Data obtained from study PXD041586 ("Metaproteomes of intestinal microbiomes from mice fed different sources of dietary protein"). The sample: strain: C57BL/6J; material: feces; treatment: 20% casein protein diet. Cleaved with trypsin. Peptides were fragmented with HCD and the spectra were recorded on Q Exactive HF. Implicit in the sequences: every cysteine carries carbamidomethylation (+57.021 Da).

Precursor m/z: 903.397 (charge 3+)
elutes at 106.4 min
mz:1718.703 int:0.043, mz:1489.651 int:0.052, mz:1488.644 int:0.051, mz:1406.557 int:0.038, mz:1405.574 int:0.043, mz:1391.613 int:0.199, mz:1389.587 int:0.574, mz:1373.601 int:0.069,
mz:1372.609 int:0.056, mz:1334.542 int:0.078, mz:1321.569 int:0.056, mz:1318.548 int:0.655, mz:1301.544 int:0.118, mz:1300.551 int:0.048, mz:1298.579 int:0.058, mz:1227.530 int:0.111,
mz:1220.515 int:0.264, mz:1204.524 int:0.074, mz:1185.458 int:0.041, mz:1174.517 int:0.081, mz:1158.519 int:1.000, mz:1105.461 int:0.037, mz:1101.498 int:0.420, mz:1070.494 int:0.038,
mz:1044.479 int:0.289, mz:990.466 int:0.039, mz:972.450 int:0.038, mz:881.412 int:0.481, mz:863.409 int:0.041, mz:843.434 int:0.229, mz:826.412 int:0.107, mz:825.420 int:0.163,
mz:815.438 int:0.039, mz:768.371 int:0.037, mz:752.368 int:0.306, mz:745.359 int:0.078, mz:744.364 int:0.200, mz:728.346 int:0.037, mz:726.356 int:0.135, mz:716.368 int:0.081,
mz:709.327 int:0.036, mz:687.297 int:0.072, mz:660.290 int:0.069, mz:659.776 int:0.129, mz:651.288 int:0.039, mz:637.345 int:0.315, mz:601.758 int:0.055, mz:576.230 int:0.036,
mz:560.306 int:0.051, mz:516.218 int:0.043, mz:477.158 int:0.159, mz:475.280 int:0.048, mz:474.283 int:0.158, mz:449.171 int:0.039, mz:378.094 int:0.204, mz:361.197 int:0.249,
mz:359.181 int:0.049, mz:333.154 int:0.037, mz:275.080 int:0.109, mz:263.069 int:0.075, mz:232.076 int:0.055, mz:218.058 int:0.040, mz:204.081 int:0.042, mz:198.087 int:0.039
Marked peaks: 361.197: y2, 474.283: y3, 637.345: y4, 752.368: y5, 881.412: y6, 1044.479: y7, 1101.498: y8, 1158.519: y9, 1318.548: y10, 659.776: y10 2+, 1389.587: y11, 1488.644: y12, 1718.703: y14, 333.154: b3, 744.364: b8, 843.434: b9, 990.466: b10, 1220.515: b12, 863.409: y6-H2O, 1300.551: y10-H2O, 516.218: b6-H2O, 726.356: b8-H2O, 825.420: b9-H2O, 826.412: b9-NH3, 972.450: b10-H2O, 1372.609: b14-H2O, 1373.601: b14-NH3, 716.368: a8, 815.438: a9, 204.081: int(AC-CO), 218.058: int(CG), 232.076: int(AC), 263.069: int(M(ox)D), 275.080: int(CGG), 378.094: int(M(ox)DD), 687.297: int(PIVM(ox)DD), 1489.651: y12 13C
Peptide: FGQGSGPIVM(ox)DDVACGGYEDYLWR (confidence 99%)
PTMs: oxidation on M10 | Formula: C119H170N30O39S2 | Calculated mass: 2707.1683 Da | Share of listed intensity explained: 80% | Cleavages seen: 15 of 23 | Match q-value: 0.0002 | Neutral mass: 2707.169 Da | Residues whose order the peaks leave open: F1-Q3, G4-I8, W23-R24